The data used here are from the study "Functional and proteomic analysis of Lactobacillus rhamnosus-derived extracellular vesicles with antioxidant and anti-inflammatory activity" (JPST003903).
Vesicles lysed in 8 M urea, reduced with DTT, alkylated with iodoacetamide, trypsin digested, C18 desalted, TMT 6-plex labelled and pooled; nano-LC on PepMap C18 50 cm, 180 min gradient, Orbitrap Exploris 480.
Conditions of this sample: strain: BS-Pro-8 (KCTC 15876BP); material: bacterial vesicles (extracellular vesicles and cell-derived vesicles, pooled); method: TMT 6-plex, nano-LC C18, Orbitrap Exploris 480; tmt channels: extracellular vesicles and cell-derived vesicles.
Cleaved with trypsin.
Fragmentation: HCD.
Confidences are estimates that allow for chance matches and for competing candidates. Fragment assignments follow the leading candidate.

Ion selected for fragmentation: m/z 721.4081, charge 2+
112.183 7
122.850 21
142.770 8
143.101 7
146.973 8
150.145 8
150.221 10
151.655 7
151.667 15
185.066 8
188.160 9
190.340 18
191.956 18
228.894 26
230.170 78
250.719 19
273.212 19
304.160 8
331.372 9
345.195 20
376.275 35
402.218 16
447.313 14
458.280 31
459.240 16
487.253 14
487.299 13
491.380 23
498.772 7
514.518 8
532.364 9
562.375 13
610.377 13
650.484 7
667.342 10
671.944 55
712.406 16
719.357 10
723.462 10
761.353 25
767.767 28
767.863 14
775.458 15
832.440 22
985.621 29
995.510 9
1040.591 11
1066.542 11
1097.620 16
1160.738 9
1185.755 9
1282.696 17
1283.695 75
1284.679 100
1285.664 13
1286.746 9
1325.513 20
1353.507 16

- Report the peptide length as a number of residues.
  9 amino acid residues.

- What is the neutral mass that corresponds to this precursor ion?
  1440.802 Da, found by subtracting 1.00728 from the m/z and multiplying the difference by 2.

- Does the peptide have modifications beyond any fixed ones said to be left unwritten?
  Yes, namely a TMT 6/10/11-plex tag on the N-terminus and a TMT 6/10/11-plex tag on K9.

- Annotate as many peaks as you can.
  230.170 is cleaved tag | 345.195 is b(1)+ | 376.275 is y(1)+ | 402.218 is b(2)+ | 447.313 is y(2)+ | 459.240 is b(3)+ | 610.377 is y(3)+ | 712.406 is prec-H2O++ | 719.357 is b(5)+ | 723.462 is y(4)+ | 832.440 is b(6)+ | 995.510 is b(7)+ | 1040.591 is y(7)+ | 1066.542 is b(8)+ | 1097.620 is y(8)+

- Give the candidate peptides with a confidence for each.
  [+229.1629]-DGGPYLYAK[+229.1629]
Confidence: 99%